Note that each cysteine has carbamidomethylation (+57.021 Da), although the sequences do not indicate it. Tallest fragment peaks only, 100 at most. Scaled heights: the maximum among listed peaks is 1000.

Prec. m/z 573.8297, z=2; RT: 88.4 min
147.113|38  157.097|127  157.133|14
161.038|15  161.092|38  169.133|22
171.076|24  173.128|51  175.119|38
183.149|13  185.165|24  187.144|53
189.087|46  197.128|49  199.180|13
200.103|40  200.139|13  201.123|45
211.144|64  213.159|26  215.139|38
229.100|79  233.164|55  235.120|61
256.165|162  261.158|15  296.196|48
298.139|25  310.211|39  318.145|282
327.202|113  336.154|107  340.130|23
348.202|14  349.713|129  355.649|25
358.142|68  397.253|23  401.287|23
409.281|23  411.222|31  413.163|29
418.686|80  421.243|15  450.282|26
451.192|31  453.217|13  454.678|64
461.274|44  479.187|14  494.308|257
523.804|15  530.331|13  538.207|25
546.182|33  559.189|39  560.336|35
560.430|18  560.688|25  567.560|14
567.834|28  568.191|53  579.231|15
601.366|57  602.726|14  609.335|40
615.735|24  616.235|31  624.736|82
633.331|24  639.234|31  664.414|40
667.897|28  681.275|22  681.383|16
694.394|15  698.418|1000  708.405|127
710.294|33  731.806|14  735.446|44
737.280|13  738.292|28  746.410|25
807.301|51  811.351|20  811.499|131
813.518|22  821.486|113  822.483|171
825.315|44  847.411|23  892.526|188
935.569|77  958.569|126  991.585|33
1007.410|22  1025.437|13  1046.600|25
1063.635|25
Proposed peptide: TSFLPAQ(deam)LLR - 99%
Modifications: deamidation on Q7
Calculated monoisotopic mass: 1145.6445 Da
Matched intensity: 36%
Backbone bonds with an ion: 7 of 9
Source protein: Amino acid transporter heavy chain SLC3A2 (SLC3A2, P08195)
Protein positions: 442-451
Organism: Homo sapiens
Order not fixed by the main ion series: T1-S2
Marked peaks:
y1	175.119
y3	401.287
y4	530.331
y5	601.366
y6	698.418
y6²⁺	349.713
y7	811.499
y8	958.569
b2	189.087
b3	336.154
b2-H2O	171.076
b3-H2O	318.145
a2	161.092
internal PAQ(deam)	298.139
internal LPAQ(deam)	411.222

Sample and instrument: The biological material was derived from Homo sapiens. Conditions of this sample: strain: NB4; material: cells; medium: RPMI-1640; method: label-free nanoLC-MS/MS, Q Exactive, Top10 HCD. Fragmentation by HCD.